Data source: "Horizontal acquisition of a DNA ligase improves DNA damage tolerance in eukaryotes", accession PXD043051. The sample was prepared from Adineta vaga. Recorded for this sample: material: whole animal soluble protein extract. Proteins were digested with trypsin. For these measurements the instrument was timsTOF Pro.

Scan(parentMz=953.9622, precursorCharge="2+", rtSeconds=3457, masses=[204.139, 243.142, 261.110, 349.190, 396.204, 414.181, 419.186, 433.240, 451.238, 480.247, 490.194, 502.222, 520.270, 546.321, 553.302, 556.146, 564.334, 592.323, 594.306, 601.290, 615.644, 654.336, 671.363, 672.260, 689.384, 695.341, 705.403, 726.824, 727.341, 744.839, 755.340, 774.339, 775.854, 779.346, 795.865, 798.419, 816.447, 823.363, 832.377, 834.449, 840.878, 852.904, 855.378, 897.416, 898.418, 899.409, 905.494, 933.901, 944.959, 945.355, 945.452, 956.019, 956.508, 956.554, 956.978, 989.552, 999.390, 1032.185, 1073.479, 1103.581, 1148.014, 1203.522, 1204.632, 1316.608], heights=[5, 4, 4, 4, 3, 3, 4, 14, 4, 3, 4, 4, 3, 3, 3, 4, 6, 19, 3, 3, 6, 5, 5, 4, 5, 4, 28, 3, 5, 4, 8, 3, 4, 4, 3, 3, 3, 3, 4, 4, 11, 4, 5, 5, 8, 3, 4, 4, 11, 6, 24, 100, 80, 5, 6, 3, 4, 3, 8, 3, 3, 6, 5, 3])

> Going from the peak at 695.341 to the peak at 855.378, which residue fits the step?
Gap of 160.037 observed, consistent with residue mass 160.031 for cysteine (C) with carbamidomethylation.

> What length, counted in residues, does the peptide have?
Residue count: 18.

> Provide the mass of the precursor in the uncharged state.
1905.910 Da, which is the difference m/z − 1.00728 multiplied by 2.

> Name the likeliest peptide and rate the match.
ILGNGHLEAFC[+57.0215]FDTAGGK [0.99]

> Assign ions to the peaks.
705.403 b7, 945.452 parent-NH3^2, 592.323 b6, 433.240 y5, 840.878 y16^2, 944.959 parent-H2O^2, 755.340 y14^2, 1073.479 y10, 897.416 y17^2, 855.378 y8, 695.341 y7, 834.449 b8, 905.494 b9, 832.377 y16-NH3^2, 779.346 b14-H2O^2, 726.824 y13^2, 816.447 b8-H2O

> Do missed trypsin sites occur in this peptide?
There are none.